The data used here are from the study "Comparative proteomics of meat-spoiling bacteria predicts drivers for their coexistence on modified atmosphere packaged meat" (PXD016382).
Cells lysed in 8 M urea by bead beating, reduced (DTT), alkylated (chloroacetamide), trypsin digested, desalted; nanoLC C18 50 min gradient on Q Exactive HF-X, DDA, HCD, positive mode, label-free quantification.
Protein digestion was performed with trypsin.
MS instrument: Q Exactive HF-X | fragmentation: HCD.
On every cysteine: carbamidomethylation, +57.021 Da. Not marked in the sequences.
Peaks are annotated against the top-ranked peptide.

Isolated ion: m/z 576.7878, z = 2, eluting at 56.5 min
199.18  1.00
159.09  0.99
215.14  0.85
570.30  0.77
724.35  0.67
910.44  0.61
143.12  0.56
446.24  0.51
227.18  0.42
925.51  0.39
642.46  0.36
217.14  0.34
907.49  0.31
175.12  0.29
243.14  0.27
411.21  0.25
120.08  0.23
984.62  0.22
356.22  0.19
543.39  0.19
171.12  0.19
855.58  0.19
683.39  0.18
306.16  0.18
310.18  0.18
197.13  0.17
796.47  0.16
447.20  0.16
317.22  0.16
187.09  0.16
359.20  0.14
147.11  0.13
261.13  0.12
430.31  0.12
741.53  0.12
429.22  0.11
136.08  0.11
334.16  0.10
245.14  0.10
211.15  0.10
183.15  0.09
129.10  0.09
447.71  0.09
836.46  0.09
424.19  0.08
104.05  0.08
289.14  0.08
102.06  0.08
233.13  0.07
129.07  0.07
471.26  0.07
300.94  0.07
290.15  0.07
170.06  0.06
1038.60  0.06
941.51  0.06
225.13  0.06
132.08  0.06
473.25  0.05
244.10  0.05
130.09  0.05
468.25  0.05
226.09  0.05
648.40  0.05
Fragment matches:
159.09 → W immonium
215.14 → a2
724.35 → y6
910.44 → y7
446.24 → y4
175.12 → y1
243.14 → b2
411.21 → b3-H2O
120.08 → F immonium
429.22 → b3
104.05 → M immonium
102.06 → a1
290.15 → y2
225.13 → b2-H2O
Putative IDs:
1. EIWFMGVDR | 99%
Formula: C53H77N13O14S
Precursor mass error: +15.3 ppm
Source protein: BMP family ABC transporter substrate-binding protein (nupN, A0A1D2KQK5)
Protein's organism: Brochothrix thermosphacta
Neutral mass: 1151.561 Da
Likely also present: LLEILPYYK (2+), giving y1 147.11, b2 227.18, y2 310.18, b3 356.22, y3 473.25, y4 570.30, y5 683.39, y6 796.47, y7 925.51, y8 1038.60